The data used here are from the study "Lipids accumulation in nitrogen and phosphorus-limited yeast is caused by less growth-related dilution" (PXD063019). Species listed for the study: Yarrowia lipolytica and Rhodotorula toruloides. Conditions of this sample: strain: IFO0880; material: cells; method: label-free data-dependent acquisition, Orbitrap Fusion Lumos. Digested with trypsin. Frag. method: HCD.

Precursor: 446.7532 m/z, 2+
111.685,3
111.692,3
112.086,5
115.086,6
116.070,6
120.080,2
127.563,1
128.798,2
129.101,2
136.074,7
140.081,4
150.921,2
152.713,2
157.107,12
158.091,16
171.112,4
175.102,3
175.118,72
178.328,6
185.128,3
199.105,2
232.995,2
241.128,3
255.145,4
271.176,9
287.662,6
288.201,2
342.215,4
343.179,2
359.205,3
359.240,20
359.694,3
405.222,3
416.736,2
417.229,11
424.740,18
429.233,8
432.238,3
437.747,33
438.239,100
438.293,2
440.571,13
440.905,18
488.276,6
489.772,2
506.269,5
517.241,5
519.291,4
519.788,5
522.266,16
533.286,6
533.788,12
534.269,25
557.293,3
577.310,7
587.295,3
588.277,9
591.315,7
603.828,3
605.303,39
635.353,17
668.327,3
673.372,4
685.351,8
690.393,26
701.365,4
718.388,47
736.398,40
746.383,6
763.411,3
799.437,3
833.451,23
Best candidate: RTFEALR
Conf.: 0.99
Close rivals: none
Modifications: none
Molecular formula: C39H65N13O11
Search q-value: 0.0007
Stretches of unproven order: none
Fragment assignments:
112.086 → imm. R-NH3
120.080 → imm. F
157.107 → y1-H2O
158.091 → y1-NH3
175.118 → y1
185.128 → int AL
241.128 → b2-NH3
271.176 → y2-NH3
288.201 → y2
342.215 → y3-NH3
359.240 → y3
359.694 → b6^2+
405.222 → b3
437.747 → parent-H2O^2+
438.239 → parent-NH3^2+
488.276 → y4
506.269 → a4
517.241 → b4-NH3
534.269 → b4
577.310 → a5
587.295 → b5-H2O
588.277 → b5-NH3
605.303 → b5
635.353 → y5
690.393 → a6
701.365 → b6-NH3
718.388 → b6
736.398 → y6